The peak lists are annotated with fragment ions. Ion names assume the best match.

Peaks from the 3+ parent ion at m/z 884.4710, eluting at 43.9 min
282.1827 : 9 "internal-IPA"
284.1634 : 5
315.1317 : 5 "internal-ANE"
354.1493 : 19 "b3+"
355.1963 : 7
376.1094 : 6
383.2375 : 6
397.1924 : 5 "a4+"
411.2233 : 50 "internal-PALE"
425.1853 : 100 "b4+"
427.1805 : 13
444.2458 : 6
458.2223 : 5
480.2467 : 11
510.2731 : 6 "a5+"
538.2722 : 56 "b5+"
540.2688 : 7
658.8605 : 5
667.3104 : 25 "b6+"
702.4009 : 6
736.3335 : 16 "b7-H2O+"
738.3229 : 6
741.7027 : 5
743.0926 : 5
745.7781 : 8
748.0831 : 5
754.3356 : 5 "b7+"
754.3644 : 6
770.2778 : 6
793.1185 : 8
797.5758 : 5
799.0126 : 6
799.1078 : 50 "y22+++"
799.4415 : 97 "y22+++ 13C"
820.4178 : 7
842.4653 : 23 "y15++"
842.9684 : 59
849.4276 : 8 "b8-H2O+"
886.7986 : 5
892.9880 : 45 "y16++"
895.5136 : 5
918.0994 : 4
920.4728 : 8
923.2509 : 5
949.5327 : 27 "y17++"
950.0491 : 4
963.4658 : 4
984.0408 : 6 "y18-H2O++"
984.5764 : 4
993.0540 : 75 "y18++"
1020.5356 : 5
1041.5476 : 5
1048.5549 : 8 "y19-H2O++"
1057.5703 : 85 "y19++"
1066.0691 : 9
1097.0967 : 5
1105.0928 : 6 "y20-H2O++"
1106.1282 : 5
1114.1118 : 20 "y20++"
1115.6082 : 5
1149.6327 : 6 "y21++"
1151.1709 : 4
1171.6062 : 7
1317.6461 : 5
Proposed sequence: C[+39.9949]IPALESITPANEDQKTGIEIIKK
ID confidence: 40%
Other candidates: another sequence or form (60%)

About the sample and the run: The sample was prepared from Ovis aries. Digestion of the proteins employed trypsin. The instrument was timsTOF Pro.